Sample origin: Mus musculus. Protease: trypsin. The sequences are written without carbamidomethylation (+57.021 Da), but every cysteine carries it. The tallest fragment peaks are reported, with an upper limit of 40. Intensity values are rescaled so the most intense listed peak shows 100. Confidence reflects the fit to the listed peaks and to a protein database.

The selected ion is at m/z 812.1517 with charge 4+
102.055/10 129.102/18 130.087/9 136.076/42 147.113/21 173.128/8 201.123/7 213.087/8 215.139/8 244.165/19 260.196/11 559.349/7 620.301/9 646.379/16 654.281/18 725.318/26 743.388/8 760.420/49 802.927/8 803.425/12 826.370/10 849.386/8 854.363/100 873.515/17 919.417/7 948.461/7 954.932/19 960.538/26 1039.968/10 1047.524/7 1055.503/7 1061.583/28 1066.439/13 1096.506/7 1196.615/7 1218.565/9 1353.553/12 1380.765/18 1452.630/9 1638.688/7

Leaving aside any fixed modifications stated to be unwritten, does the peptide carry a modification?
Yes. To be listed: cyclisation to pyroglutamate on the N-terminus.

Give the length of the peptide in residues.
The peptide has 30 residues.

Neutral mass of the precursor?
3244.578 Da, where the mass equals 4 times (m/z − 1.00728).

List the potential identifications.
[Gln->pyro-Glu]-QREEQAEPDGTEVADKAAYLTSLNSADLLK
Probability correct: 0.99

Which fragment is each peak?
{"b(7)": 854.363, "y(7)": 760.420, "immonium Y": 136.076, "y(10)": 1061.583, "b(6)": 725.318, "y(9)": 960.538, "y(1)": 147.113, "b(18)++": 954.932, "y(1)-H2O": 129.102, "b(5)": 654.281, "y(8)": 873.515, "y(6)": 646.379, "b(9)": 1066.439, "b(12)": 1353.553, "y(2)": 260.196, "immonium E": 102.055, "a(7)": 826.370, "b(13)": 1452.630, "y(1)-NH3": 130.087, "internal-SL-CO": 173.128, "y(7)-NH3": 743.388, "internal-LT": 215.139, "internal-PD": 213.087, "b(17)++": 919.417, "y(5)": 559.349, "internal-SL": 201.123, "b(15)": 1638.688, "y(23)++": 1196.615}

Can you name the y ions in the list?
y1, y2, y5, y6, y7, y8, y9, y10 and y23.

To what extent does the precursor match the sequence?
A theoretical m/z of 812.1507 puts the error at +1.3 ppm.

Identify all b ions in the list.
b5, b6, b7, b9, b12, b13, b15, b17 and b18.

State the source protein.
Myosin-4 (Myh4, Q5SX39), residues 371 to 400.